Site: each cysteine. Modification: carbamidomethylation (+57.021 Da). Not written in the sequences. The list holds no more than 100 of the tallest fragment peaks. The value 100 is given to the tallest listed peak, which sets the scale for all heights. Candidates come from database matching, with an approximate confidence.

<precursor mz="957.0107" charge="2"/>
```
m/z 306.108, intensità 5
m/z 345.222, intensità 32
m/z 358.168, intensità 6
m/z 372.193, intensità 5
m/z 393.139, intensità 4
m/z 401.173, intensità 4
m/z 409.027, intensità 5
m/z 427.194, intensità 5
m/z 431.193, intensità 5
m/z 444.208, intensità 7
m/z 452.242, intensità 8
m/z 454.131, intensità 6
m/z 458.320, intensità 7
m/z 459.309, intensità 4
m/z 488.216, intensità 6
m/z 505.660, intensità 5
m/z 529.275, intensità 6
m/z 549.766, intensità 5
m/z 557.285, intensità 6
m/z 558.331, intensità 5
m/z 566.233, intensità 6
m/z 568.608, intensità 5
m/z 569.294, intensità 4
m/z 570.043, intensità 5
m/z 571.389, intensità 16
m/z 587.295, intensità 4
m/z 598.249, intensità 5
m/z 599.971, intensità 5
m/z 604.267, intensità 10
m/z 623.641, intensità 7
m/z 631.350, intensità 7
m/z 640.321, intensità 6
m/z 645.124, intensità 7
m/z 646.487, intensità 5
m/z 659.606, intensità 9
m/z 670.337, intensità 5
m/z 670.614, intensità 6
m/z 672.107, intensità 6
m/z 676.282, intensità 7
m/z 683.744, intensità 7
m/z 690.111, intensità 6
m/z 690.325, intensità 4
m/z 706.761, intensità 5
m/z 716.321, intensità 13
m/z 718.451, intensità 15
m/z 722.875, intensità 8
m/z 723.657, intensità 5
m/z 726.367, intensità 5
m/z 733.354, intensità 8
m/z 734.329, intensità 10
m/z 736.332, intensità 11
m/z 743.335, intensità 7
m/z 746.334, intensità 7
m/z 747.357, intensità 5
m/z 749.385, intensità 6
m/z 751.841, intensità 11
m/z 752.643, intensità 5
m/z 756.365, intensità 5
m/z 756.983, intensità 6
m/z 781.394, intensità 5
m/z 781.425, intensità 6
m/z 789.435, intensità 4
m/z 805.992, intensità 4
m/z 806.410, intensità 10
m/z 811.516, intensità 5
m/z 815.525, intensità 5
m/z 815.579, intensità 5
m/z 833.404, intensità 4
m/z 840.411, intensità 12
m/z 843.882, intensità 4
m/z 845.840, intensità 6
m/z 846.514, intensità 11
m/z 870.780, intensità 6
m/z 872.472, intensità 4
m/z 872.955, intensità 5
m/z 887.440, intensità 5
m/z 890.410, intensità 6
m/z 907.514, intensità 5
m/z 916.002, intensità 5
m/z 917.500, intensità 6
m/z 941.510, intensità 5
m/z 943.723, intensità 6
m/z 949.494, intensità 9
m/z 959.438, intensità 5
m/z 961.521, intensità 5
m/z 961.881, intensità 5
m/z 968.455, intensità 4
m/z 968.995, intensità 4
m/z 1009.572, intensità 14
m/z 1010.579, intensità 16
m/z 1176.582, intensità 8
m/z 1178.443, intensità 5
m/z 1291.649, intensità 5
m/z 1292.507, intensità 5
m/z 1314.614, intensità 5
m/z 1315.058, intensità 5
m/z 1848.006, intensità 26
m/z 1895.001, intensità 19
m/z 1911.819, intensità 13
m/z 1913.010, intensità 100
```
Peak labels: 345.22 [y3]; 571.39 [y5]; 718.45 [y6]; 846.51 [y7]; 1009.57 [y8]; 557.29 [b6]; 749.39 [y13-NH3²⁺]; 806.41 [y14-H2O²⁺]; 452.24 [b5-H2O]; 640.32 [b7-CH4SO]; 1913.01 [precursor]; 1010.58 [y8+i]
Proposed peptide: VAIDASM(ox)SIYQFLIAVR (0.90)
Modified residues: oxidation on M7
Chemical formula: C87H141N21O25S
Calculated mass: 1912.0128 Da
Mass error: -3.1 ppm
Explained intensity: 30%
Cleavages seen: 6 of 16
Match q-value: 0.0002
Species: Bos taurus
Order not fixed by the main ion series: V1-S6, M7-I9, A15-R17

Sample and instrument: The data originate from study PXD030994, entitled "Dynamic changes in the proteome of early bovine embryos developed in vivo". Material from Bos taurus was analysed. The protease used was trypsin. Tandem mass spectra were obtained on timsTOF Pro.